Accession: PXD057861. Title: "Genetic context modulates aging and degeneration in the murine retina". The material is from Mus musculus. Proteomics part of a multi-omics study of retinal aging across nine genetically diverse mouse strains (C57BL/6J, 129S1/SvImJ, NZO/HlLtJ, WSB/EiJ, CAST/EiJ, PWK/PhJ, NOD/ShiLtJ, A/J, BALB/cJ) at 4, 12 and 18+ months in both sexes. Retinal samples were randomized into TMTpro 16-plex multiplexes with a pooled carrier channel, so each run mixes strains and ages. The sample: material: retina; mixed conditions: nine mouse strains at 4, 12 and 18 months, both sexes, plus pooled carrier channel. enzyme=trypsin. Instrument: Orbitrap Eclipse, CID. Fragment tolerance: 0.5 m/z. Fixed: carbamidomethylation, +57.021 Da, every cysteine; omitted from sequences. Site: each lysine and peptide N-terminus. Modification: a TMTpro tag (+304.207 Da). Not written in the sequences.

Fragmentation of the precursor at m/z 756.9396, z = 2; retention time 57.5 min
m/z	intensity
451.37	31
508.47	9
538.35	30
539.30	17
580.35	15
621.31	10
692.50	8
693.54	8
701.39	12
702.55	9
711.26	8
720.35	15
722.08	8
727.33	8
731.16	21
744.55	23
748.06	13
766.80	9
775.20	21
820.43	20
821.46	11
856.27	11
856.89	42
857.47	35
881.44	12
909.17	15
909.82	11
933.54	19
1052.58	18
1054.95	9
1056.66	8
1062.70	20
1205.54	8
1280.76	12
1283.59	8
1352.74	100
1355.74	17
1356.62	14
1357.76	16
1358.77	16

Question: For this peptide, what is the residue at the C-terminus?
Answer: Lysine [K].

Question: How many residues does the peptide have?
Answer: It contains 8 residues.

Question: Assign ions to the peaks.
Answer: 451.37 -> y1, 580.35 -> y2, 621.31 -> b3, 692.50 -> b4, 693.54 -> y3, 748.06 -> precursor-H2O 2+, 820.43 -> b5, 933.54 -> b6, 1052.58 -> y6, 1062.70 -> b7

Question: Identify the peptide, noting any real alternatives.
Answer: GVCAQIEK
Certainty: near certain

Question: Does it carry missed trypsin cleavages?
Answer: Missed cleavages: none.

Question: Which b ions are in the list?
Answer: b3, b4, b5, b6 and b7.

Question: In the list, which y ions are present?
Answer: y1, y2, y3 and y6.

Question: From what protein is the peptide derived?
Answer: CaM kinase-like vesicle-associated protein (Camkv, Q3UHL1), residues 299 to 306.